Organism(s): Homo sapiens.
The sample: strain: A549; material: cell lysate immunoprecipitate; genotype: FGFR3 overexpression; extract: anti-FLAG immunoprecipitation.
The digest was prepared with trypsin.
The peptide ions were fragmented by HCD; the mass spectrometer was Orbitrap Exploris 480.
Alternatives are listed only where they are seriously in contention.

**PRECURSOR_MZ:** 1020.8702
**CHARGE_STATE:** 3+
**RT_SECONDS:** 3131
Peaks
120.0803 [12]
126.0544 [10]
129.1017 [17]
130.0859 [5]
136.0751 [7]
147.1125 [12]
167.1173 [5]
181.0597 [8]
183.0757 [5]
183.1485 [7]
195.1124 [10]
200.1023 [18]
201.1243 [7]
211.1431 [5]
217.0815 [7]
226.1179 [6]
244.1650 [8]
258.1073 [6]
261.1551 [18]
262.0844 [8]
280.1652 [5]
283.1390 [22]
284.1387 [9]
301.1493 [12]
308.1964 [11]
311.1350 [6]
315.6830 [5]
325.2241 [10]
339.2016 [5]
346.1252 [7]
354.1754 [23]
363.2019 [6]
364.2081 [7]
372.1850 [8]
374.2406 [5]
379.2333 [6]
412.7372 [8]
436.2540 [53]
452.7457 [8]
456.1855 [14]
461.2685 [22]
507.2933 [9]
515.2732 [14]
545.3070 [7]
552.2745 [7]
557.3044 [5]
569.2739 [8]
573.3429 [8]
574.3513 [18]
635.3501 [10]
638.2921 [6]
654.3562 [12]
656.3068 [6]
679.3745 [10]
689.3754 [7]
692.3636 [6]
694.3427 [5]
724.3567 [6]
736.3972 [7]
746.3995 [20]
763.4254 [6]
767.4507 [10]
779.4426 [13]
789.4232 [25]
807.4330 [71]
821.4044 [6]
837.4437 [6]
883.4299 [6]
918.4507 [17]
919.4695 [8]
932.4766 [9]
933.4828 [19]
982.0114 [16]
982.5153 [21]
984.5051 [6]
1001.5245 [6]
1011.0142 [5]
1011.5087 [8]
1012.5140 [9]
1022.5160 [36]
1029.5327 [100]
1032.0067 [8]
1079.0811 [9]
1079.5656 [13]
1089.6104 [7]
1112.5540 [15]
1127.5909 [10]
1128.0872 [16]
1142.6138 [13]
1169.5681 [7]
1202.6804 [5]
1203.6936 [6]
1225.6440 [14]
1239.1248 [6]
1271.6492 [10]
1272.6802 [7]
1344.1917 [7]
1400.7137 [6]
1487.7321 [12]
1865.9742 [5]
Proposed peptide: AQTAPPLQPPPPPPALSEELPWGDLSLNK (prob. 99%)
Calculated mass: 3059.5968 Da | Explained intensity: 67% | Cleavages seen: 22 of 28 | Source protein: Junctional sarcoplasmic reticulum protein 1 (JSRP1, Q96MG2) | Organism: Homo sapiens | Observed mass: 3059.589 Da | Stretches of unproven order: A1-Q2, P5-L7, P13-L16
Matched peaks:
* 129.1017 = y1-H2O
* 130.0859 = y1-NH3
* 147.1125 = y1
* 167.1173 = internal-PP-CO
* 183.0757 = b2-NH3
* 183.1485 = internal-PL-CO
* 195.1124 = internal-PP
* 200.1023 = b2
* 201.1243 = internal-LS
* 211.1431 = internal-PL
* 217.0815 = internal-SE
* 226.1179 = internal-QP
* 261.1551 = y2
* 283.1390 = b3-H2O
* 284.1387 = internal-PW
* 301.1493 = b3
* 308.1964 = internal-PPL
* 339.2016 = internal-PLQ
* 346.1252 = internal-SEE
* 354.1754 = b4-H2O
* 363.2019 = internal-PPPA
* 372.1850 = b4
* 374.2406 = y3
* 379.2333 = internal-APPL
* 436.2540 = internal-PPLQ
* 456.1855 = internal-PWGD
* 461.2685 = y4
* 515.2732 = y9++
* 557.3044 = internal-PPPPPA
* 569.2739 = internal-PWGDL
* 574.3513 = y5
* 679.3745 = b7
* 689.3754 = y6
* 746.3995 = y7
* 779.4426 = a8
* 789.4232 = b8-H2O
* 807.4330 = b8
* 932.4766 = y8
* 933.4828 = y17++
* 982.0114 = y18++
* 982.5153 = y18++ isotope
* 984.5051 = b10-NH3
* 1001.5245 = b10
* 1011.5087 = y9-H2O
* 1012.5140 = y9-NH3
* 1029.5327 = y9
* 1079.0811 = y20++
* 1127.5909 = y21++
* 1128.0872 = y21++ isotope
* 1142.6138 = y10
* 1271.6492 = y11
* 1400.7137 = y12
* 1487.7321 = y13
* 1865.9742 = y17